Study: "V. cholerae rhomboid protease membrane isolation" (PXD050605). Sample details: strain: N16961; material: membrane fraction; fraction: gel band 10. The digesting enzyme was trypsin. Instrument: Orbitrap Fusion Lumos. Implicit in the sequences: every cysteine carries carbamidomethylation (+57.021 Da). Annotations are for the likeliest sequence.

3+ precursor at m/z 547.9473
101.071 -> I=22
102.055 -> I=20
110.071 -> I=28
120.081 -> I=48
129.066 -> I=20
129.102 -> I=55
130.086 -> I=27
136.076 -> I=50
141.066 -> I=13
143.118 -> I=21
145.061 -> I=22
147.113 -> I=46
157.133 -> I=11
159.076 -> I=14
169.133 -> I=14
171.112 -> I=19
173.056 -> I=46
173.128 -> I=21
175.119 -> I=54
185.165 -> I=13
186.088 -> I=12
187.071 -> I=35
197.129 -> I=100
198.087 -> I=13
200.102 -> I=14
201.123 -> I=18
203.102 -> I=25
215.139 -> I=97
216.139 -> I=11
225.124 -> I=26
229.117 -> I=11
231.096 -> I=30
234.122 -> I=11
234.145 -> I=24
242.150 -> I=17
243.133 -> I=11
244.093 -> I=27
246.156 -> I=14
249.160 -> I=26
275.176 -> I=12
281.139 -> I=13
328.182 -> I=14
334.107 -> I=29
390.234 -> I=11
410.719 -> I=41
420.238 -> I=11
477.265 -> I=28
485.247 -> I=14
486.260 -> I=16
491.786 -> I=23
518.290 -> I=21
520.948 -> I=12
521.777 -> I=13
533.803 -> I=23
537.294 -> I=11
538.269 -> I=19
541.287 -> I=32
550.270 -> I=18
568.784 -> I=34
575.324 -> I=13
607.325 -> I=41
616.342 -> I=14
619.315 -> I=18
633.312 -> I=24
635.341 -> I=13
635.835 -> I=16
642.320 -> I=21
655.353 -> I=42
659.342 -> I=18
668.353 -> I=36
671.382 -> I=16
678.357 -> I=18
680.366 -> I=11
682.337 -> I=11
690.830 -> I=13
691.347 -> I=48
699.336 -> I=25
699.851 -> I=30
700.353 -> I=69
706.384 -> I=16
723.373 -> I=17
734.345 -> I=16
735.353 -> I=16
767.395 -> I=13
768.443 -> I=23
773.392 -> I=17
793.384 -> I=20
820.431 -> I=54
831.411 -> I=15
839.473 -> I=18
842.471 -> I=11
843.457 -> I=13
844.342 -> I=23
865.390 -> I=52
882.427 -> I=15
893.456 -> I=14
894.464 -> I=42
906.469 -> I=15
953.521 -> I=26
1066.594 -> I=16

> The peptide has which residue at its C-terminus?
Lysine, i.e. K.

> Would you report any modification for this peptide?
Yes - oxidation on M5.

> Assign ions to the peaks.
y(1) 147.113, y(2) 234.145, y(4) 390.234, y(5) 518.290, y(6) 655.353, y(6)^2+ 328.182, y(7) 768.443, y(8) 839.473, y(8)^2+ 420.238, y(9) 953.521, y(9)^2+ 477.265, y(10) 1066.594, y(10)^2+ 533.803, y(11)^2+ 607.325, y(13)^2+ 700.353, b(2) 243.133, y(1)-18 129.102, y(1)-17 130.086, y(11)-64^2+ 575.324, y(13)-64^2+ 668.353, y(13)-18^2+ 691.347, b(2)-18 225.124, a(1) 102.055, a(2) 215.139, internal GEM[Oxidation] 334.107, imm(Q) 101.071, imm(H) 110.071

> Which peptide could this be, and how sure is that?
EIGEM[Oxidation]LNALHQGVSK [99%]

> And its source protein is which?
Methyl-accepting chemotaxis protein (VC_0216, Q9KVD0), residues 449 to 463.

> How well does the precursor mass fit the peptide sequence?
The m/z should be 547.9470 in theory, so the error is +0.5 ppm.